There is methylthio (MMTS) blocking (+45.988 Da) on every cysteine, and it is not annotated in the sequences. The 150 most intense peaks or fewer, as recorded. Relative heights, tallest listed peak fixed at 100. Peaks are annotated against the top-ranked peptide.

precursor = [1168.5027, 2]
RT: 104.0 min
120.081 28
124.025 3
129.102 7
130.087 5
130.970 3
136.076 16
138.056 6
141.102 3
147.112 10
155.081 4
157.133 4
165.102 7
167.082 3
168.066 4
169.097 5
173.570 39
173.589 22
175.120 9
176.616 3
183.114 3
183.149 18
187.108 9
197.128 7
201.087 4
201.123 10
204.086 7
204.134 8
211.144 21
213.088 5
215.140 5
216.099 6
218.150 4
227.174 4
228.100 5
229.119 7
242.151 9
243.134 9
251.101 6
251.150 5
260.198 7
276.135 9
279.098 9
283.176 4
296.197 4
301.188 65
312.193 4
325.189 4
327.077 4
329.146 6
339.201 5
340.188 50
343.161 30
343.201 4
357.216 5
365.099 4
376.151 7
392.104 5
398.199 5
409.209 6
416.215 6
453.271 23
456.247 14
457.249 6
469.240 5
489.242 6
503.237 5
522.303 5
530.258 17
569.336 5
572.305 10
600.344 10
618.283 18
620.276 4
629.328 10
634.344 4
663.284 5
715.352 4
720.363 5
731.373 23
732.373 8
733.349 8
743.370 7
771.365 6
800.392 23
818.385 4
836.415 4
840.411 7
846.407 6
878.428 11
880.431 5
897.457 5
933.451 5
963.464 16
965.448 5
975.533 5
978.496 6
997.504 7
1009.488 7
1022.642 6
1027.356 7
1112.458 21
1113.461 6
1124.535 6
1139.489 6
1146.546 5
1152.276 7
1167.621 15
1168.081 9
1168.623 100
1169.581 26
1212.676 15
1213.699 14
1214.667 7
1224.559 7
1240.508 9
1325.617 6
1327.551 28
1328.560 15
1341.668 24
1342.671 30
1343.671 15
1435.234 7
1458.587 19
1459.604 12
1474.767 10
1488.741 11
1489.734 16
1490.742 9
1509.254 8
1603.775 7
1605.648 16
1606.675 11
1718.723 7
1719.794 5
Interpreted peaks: 147.112 y1, 204.134 y2, 301.188 y3, 416.215 y4, 530.258 y5, 629.328 y6, 743.370 y7, 800.392 y8, 963.464 y9, 1112.458 y10, 1240.508 y11, 1327.551 y12, 1458.587 y13, 1605.648 y14, 1718.723 y15, 279.098 b2, 376.151 b3, 489.242 b4, 618.283 b5, 731.373 b6, 878.428 b7, 1009.488 b8, 1224.559 b10, 129.102 y1-18, 130.087 y1-17, 187.108 y2-17, 283.176 y3-18, 398.199 y4-18, 251.101 a2, 329.146 int VND, 340.188 int PLE, 365.099 int SQC, 453.271 int PLEL, 600.344 int PLELF, 120.081 imm F, 136.076 imm Y, 732.373 b6+i, 1113.461 y10+i, 1328.560 y12+i
Candidate: DYPLELFMSQCYGNVNDPGK
Est. probability: 0.99
PTMs: only the fixed ones | Elemental formula: C102H150N24O33S3 | Calculated monoisotopic mass: 2334.9959 Da | Mass error: -2.2 ppm | Share of listed intensity explained: 39% | Cleavages seen: 18 of 19 | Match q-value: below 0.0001 | From protein: 2-oxoisovalerate dehydrogenase subunit alpha, mitochondrial (Bckdha, P50136) | Residues: 165-184

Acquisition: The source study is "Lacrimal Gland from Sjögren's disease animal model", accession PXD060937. The sample comes from Mus musculus. Experimental condition: material: lacrimal gland; strain: NOR/LtJ (NOD-derived); health: Sjögren's disease model (dry eye); time: 38 weeks of age; extract: urea lysate, S-Trap tryptic digest. Enzyme: trypsin. The instrument was Orbitrap Fusion ETD, and the fragmentation method was HCD.